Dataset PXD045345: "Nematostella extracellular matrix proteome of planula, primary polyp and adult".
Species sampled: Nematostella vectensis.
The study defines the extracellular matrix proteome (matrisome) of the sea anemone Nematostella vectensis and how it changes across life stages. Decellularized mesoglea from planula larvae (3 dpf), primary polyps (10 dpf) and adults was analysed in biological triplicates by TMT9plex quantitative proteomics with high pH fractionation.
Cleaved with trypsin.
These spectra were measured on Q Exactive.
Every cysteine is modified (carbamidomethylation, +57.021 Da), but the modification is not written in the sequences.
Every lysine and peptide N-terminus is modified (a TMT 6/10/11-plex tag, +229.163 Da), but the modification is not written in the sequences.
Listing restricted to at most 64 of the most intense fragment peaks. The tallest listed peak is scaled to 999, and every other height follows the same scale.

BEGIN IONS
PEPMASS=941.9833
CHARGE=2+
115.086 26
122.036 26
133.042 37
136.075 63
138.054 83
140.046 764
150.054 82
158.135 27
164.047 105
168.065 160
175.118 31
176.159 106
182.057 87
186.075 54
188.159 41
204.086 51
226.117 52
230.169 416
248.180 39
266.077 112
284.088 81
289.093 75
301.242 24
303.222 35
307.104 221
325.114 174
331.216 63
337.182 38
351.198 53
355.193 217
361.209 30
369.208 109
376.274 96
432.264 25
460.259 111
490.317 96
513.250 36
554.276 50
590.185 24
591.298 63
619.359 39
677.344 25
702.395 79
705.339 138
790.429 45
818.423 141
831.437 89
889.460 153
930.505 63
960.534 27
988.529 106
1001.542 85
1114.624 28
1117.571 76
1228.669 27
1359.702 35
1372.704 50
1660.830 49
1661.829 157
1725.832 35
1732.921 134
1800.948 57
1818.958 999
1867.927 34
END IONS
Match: TEMNLAVEM[+15.9949]ENK (confidence 99%)
Modified residues: oxidation on M9; Elemental formula: C73[13C]8H137N17[15N]2O27S2; Error: -3.3 ppm; Intensity explained: 31%; Backbone bonds with an ion: 11 of 11; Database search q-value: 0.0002; From protein: Uncharacterized protein (NEMVEDRAFT_v1g233881, A7RFJ9); Residues: 597-608; Organism: Nematostella vectensis; Order not shown by the fragments: none
Ions assigned:
* 376.274 = y1 +K
* 490.317 = y2 +N
* 619.359 = y3 +E
* 331.216 = b1 +T
* 460.259 = b2 +E
* 591.298 = b3 +M
* 705.339 = b4 +N
* 818.423 = b5 +L
* 889.460 = b6 +A
* 988.529 = b7 +V
* 1117.571 = b8 +E
* 702.395 = y4-64
* 831.437 = y5-64
* 930.505 = y6-64
* 1001.542 = y7-64
* 1114.624 = y8-64
* 1228.669 = y9-64
* 1359.702 = y10-64
* 303.222 = a1
* 432.264 = a2
* 677.344 = a4
* 790.429 = a5
* 960.534 = a7
* 230.169 = tag ion